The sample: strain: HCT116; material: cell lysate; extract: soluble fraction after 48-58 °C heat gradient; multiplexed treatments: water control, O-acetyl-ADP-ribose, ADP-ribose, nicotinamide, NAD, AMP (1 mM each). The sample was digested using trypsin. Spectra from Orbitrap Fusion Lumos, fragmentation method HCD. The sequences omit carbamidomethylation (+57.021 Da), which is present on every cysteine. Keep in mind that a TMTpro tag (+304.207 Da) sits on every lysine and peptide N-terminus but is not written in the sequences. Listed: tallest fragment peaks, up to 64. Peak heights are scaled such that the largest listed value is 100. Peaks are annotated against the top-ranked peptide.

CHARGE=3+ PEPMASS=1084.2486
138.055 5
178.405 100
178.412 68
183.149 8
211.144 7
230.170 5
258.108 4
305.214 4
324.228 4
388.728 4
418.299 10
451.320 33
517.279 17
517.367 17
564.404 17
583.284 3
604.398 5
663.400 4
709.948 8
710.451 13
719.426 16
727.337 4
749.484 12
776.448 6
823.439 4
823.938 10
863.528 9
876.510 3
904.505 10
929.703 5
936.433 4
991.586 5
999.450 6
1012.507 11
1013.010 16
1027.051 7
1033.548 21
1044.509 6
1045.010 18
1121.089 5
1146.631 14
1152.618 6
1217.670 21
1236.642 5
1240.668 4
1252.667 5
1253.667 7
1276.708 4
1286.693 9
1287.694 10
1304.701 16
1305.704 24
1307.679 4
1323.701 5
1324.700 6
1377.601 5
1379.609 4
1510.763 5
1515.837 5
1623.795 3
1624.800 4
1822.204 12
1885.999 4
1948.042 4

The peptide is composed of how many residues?
It has 25 residues.

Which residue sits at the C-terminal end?
K = lysine.

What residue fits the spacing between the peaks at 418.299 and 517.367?
gap=99.068; residue=valine (V); residue mass=99.068

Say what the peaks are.
451.320 y1
564.404 y2
749.484 y4
863.528 y5
991.586 y6
1252.667 y8
1323.701 y9
1623.795 y12
418.299 b1
517.367 b2
604.398 b3
719.426 b4
776.448 b5
904.505 b6
1033.548 b7
1146.631 b8
1217.670 b9
1304.701 b10
1286.693 b10-H2O
876.510 a6
1276.708 a10
258.108 int. GEA
324.228 int. PLL
305.214 cleaved tag
1253.667 y8 isotope
1287.694 b10-H2O isotope
1305.704 b10 isotope
1324.700 y9 isotope
1624.800 y12 isotope

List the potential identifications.
LVSDGQELASPLLNGEATCQNGQLK, probability 99%

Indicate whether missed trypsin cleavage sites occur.
Count: 0.

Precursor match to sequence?
Compared with the calculated m/z (1084.2460), the error amounts to +2.4 ppm.

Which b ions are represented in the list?
b1, b2, b3, b4, b5, b6, b7, b8, b9 and b10.

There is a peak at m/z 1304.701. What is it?
mz=1304.701; ion=b10; description=the first 10 residues (LVSDGQELAS), charge 1+